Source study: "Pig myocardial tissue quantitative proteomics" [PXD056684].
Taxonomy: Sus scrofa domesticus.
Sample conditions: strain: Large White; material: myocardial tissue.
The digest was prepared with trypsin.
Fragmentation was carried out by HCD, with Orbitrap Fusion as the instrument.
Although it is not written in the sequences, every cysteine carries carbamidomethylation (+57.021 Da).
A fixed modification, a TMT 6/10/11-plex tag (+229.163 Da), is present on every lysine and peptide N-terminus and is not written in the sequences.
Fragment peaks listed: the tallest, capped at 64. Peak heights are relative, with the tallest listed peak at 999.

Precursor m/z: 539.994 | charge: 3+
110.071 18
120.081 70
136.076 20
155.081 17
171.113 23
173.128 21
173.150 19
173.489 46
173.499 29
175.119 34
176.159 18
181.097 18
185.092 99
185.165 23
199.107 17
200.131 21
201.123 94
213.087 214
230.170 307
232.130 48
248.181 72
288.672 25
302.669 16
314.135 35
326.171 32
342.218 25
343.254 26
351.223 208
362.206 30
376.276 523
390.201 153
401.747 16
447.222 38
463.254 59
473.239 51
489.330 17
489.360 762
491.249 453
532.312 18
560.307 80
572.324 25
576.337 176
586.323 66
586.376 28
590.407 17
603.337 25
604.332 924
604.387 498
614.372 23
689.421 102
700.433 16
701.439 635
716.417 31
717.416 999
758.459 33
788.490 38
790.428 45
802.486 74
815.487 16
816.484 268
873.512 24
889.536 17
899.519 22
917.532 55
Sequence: CTLLVTPDLK (0.99)
Modifications: only the fixed ones | Calculated mass: 1616.9577 Da | Matched intensity: 89% | Measured neutral mass: 1616.960 Da | Stretches of unproven order: none
What each peak is: y1 +K at 376.276 | y2 +L at 489.360 | y3 +D at 604.387 | y4 +P at 701.439 | y4(2+) at 351.223 | y5 +T at 802.486 | y5(2+) at 401.747 | b1 +C at 390.201 | b2 +T at 491.249 | b3 +L at 604.332 | b4 +L at 717.416 | b5 +V at 816.484 | b6 +T at 917.532 | y3-H2O at 586.376 | y4-H2O(2+) at 342.218 | b2-H2O at 473.239 | b3-H2O at 586.323 | b6-H2O at 899.519 | a1 at 362.206 | a2 at 463.254 | a3 at 576.337 | a4 at 689.421 | a5 at 788.490 | a6 at 889.536 | internal TP-CO at 171.113 | internal VT-CO at 173.128 | internal TP-H2O at 181.097 | internal PD-CO at 185.092 | internal TP at 199.107 | internal VT at 201.123 | internal PD at 213.087 | internal TPD at 314.135 | internal PDL at 326.171 | tag ion at 230.170